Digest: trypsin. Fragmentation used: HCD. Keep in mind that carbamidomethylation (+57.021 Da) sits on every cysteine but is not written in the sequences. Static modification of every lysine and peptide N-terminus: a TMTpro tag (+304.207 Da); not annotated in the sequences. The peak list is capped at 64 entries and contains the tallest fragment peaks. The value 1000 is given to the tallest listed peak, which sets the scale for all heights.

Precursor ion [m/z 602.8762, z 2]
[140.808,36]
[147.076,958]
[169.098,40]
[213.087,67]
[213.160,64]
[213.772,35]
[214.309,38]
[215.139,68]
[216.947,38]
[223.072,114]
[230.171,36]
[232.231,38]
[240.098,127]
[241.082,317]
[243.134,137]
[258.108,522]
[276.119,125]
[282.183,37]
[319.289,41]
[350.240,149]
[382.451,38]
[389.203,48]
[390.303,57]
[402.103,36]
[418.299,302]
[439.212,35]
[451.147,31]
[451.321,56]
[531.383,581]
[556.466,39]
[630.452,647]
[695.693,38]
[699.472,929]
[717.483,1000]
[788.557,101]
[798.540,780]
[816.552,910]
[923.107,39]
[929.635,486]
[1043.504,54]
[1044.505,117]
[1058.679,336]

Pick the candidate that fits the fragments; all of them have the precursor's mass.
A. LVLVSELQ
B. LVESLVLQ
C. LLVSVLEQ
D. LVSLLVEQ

Which one? C, LLVSVLEQ. Series b and y, matched ions: 6 for A, 3 for B, 10 for C and 6 for D.

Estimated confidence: 0.99
Marked peaks: 147.08 -> y1, 213.16 -> internal-LV, 215.14 -> internal-LE-CO, 243.13 -> internal-LE, 258.11 -> y2-H2O, 276.12 -> y2, 389.20 -> y3, 390.30 -> a1, 418.30 -> b1, 531.38 -> b2, 630.45 -> b3, 699.47 -> b4-H2O, 717.48 -> b4, 788.56 -> a5, 798.54 -> b5-H2O, 816.55 -> b5, 929.64 -> b6, 1058.68 -> b7